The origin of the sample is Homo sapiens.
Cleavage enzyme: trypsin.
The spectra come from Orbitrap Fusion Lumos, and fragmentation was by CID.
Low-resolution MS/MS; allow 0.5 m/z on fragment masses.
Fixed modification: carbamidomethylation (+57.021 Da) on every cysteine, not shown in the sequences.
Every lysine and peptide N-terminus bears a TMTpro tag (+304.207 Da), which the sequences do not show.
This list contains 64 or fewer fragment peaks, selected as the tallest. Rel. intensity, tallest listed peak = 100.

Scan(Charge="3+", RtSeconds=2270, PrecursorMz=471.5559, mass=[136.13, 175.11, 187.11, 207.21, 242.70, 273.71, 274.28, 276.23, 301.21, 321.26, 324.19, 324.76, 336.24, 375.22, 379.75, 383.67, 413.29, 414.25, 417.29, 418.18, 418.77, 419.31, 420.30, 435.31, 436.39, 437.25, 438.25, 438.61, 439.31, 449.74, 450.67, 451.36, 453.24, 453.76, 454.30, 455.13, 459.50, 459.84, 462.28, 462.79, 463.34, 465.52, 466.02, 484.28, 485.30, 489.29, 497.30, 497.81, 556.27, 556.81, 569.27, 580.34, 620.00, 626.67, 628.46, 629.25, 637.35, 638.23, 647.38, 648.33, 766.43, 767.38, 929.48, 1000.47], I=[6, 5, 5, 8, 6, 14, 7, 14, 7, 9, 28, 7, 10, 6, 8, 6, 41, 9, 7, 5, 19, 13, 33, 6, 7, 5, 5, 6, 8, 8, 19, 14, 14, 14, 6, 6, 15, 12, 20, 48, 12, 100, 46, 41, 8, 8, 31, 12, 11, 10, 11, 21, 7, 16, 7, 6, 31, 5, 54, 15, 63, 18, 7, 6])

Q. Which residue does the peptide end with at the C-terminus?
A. R = arginine.

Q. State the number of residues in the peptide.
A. 9 residues in total.

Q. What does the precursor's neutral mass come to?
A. Multiplying (m/z − 1.00728) by 3 gives a neutral mass of 1411.646 Da.

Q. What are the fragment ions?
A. 175.11 y(1) +R; 276.23 y(2) +T; 413.29 y(3) +H; 207.21 y(3) 2+; 484.28 y(4) +A; 242.70 y(4) 2+; 647.38 y(5) +Y; 324.19 y(5) 2+; 417.29 y(7) 2+ +GE; 497.30 y(8) 2+ +C; 420.30 b(1) +D; 580.34 b(2) +C; 637.35 b(3) +G; 766.43 b(4) +E; 383.67 b(4) 2+; 929.48 b(5) +Y; 1000.47 b(6) +A; 569.27 b(7) 2+ +H; 620.00 b(8) 2+ +T; 379.75 y(6)-H2O 2+; 136.13 immonium Y; 414.25 y(3) isotope; 485.30 y(4) isotope; 638.23 b(3) isotope; 648.33 y(5) isotope; 767.38 b(4) isotope

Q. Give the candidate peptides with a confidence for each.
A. {"DCGEYAHTR": "99%"}

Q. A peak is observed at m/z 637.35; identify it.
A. That's b(3) at m/z 637.35, in other words the first 3 residues (DCG), charge 1+.

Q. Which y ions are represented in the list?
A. y1, y2, y3, y4, y5, y7 and y8.

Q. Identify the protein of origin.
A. Small ribosomal subunit protein uS2m (MRPS2, Q9Y399), residues 161 to 169.

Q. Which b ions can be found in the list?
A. b1, b2, b3, b4, b5, b6, b7 and b8.